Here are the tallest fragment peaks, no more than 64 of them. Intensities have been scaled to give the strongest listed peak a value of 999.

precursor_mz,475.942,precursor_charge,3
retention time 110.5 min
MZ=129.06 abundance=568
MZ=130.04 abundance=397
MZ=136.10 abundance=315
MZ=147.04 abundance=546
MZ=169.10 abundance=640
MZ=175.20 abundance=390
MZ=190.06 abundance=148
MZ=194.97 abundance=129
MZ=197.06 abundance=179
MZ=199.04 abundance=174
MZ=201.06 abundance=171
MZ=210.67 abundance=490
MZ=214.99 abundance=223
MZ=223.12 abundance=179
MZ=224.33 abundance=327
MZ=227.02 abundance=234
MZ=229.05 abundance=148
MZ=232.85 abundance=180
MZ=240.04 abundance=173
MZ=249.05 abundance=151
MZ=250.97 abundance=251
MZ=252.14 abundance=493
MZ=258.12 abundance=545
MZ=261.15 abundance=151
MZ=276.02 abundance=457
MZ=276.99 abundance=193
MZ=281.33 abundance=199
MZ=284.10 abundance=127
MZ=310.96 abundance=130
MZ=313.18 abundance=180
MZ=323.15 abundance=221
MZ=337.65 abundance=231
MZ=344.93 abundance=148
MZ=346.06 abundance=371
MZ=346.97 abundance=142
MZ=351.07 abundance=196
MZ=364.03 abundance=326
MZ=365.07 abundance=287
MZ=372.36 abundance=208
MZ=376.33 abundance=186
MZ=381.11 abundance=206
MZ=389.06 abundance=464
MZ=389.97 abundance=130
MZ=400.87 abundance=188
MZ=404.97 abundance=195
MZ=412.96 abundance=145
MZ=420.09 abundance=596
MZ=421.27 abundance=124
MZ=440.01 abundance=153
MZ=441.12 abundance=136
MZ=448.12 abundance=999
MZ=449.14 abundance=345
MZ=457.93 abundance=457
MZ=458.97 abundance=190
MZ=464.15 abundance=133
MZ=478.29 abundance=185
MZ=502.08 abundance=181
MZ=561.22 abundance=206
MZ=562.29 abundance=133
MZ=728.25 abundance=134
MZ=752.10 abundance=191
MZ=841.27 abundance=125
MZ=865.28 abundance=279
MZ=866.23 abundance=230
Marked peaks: {"175.20": "y1+", "194.97": "b3++ or y3++", "240.04": "b2-H2O+", "258.12": "b2+", "276.02": "y2+", "389.06": "y3+ or b3+", "502.08": "b4+"}
Putative peptide: TRMILFKM[Oxidation]LTR (confidence 0.25); TRM[Oxidation]ILFKMLTR (confidence 0.10)
These differ only in where the modification sits.
Observed mass: 1424.804 Da

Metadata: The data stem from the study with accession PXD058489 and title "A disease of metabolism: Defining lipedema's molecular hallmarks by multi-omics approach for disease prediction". Origin (species): Homo sapiens. Experimental condition: run type: fraction series; material: subcutaneous adipose tissue; fraction: gel slice 1. The digestion used trypsin. Spectra from Orbitrap Fusion Lumos. Fragment tolerance: 0.5 m/z.